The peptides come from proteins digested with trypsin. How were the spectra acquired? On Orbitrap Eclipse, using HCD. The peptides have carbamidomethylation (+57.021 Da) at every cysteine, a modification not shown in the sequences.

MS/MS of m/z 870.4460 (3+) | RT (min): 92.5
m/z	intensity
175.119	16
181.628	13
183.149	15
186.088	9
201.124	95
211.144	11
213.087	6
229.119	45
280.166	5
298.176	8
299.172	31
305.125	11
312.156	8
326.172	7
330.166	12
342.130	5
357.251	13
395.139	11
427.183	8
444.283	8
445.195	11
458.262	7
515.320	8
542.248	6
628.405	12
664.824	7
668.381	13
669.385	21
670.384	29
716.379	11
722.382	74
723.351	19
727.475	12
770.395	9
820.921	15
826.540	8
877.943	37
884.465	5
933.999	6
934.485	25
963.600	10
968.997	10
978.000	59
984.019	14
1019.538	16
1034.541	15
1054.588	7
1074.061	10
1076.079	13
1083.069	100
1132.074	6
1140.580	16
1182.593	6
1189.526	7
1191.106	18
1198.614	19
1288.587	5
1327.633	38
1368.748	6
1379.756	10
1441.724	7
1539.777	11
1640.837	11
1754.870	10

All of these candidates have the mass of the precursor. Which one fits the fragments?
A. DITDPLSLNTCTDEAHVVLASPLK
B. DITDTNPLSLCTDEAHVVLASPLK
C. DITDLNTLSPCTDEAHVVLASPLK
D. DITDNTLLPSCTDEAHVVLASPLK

DITDPLSLNTCTDEAHVVLASPLK, choice A. Ion types: b and y; matched: 24 for A, 16 for B, 16 for C and 16 for D.

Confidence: 99%
Matched peaks:
183.149 int. PL-CO
201.124 a2
211.144 int. PL
213.087 int. DP
229.119 b2
280.166 int. PLS-H2O
298.176 int. PLS
312.156 b3-H2O
326.172 int. DPL
330.166 b3
357.251 y3
427.183 b4-H2O
444.283 y4
445.195 b4
515.320 y5
542.248 b5
628.405 y6
727.475 y7
770.395 y14++
820.921 y15++
826.540 y8
877.943 y16++
934.485 y17++
963.600 y9
968.997 y18-H2O++
978.000 y18++
1034.541 y19++
1074.061 y20-H2O++
1083.069 y20++
1132.074 y21-NH3++
1140.580 y21++
1182.593 y22-NH3++
1191.106 y22++
1379.756 y13
1539.777 y14
1640.837 y15
1754.870 y16